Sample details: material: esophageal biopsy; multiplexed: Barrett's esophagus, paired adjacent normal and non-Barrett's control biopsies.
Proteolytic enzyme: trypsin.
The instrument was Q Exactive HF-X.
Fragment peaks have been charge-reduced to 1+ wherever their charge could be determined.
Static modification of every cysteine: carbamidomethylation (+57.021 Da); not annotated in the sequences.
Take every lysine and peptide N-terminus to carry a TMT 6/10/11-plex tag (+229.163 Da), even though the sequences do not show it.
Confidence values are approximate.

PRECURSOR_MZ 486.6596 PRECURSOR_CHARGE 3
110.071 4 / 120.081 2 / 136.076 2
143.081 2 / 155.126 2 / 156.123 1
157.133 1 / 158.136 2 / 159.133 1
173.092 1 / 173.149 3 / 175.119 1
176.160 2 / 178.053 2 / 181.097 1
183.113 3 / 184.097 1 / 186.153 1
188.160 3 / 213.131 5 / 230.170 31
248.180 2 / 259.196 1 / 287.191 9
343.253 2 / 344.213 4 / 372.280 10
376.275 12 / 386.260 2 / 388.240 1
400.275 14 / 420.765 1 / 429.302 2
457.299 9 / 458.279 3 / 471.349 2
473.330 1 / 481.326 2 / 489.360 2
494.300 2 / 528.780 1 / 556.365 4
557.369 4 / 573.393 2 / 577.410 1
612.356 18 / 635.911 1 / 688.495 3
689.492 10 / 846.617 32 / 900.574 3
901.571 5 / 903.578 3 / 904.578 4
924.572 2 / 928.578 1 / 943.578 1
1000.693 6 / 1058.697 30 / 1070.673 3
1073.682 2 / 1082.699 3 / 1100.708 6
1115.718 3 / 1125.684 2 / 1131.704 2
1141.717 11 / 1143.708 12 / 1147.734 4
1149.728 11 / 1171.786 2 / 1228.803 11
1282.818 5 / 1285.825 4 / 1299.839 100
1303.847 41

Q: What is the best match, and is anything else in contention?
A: GLPDLKK (prob. 95%)

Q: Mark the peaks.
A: 376.275 is y1, 846.617 is y3, 481.326 is y4^2, 1058.697 is y5, 1171.786 is y6, 287.191 is b1, 400.275 is b2, 612.356 is b4, 1082.699 is b6, 259.196 is a1, 372.280 is a2, 230.170 is whole tag